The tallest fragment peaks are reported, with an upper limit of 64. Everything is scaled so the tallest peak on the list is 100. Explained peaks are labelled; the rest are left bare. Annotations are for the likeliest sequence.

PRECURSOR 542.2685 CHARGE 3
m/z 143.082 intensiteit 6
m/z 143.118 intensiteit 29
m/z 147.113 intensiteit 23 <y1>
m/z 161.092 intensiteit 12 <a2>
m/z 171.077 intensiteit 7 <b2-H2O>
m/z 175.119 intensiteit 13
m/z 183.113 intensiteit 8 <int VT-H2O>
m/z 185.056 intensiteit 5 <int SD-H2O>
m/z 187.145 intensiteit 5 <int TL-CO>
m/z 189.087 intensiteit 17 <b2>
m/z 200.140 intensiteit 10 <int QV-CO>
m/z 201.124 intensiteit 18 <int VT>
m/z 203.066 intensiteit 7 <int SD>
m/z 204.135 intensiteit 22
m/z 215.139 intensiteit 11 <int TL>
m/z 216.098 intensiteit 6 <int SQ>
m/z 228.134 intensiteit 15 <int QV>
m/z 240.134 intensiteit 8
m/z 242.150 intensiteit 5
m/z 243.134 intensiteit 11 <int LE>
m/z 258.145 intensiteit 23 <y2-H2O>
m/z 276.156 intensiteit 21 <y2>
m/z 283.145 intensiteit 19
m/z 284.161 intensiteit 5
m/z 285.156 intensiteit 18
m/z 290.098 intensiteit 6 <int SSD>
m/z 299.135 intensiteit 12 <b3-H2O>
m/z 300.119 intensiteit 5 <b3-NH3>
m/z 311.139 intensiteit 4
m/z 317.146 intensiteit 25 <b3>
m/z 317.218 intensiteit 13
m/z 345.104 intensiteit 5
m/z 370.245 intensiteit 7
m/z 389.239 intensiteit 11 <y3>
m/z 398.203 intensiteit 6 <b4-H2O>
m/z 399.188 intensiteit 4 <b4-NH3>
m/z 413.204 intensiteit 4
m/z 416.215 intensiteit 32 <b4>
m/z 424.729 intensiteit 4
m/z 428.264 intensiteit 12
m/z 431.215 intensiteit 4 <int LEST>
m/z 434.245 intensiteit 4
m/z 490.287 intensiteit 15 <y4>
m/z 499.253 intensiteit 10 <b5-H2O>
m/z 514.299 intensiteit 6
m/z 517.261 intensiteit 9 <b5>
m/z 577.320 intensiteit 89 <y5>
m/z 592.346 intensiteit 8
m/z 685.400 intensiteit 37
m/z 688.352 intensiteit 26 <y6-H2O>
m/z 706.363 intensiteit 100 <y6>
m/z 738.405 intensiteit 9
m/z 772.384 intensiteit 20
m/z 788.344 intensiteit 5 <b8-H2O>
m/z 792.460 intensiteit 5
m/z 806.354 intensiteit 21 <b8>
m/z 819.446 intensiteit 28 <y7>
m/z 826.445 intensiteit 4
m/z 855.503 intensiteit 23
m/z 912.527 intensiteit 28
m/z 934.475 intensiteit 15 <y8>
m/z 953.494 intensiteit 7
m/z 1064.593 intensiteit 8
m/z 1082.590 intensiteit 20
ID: TSQVTSSDLESTLEK - 99%
Mods: none
Calculated monoisotopic mass: 1623.7839 Da
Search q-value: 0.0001
Order taken from the database: T1-S2

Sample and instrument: The material is from Mus musculus. Recorded for this sample: material: RNA pull-down eluate from differentiated neuronal cell lysate; extract: desthiobiotinylated RNA affinity purification. Proteins were digested with trypsin. Measured on Q Exactive HF. Where isotope peaks gave a fragment's charge, it was converted to its singly charged m/z.